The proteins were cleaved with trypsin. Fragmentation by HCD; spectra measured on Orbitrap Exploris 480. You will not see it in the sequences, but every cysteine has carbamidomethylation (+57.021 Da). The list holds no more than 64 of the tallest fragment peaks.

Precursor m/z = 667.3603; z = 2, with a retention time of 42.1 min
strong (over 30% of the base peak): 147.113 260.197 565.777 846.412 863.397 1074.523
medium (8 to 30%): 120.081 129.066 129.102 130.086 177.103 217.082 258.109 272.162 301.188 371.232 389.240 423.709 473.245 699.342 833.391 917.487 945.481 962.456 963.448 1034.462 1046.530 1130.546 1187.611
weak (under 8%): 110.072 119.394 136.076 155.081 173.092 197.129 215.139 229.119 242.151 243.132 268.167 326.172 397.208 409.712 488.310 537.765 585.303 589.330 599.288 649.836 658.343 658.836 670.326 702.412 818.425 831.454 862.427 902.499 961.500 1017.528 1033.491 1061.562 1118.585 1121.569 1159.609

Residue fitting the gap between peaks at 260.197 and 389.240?
Gap: 129.043 | Match: glutamate (E) | Residue mass: 129.043

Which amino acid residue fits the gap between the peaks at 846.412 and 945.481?
For a gap of 99.069, the match is valine (V), with residue mass 99.068.

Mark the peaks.
imm F = 120.08, y1-H2O = 129.10, y1-NH3 = 130.09, y1 = 147.11, internal EI-CO = 215.14, internal VE = 229.12, internal EI = 243.13, y2 = 260.20, y3-H2O = 371.23, y3 = 389.24, b7²⁺ = 423.71, b8²⁺ = 473.25, y4 = 488.31, b9²⁺ = 537.77, b5 = 585.30, b6 = 699.34, b7 = 846.41, a8 = 917.49, b8 = 945.48, a9 = 1046.53, b9 = 1074.52, a10 = 1159.61, b10 = 1187.61

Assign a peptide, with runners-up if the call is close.
GREEINFVEIK, 0.99
Likely also present: TDTDAELDLVSR [z=2] - b2 = 217.08, y5 = 589.33, y6 = 702.41, y7 = 831.45, y8 = 902.50, y9 = 1017.53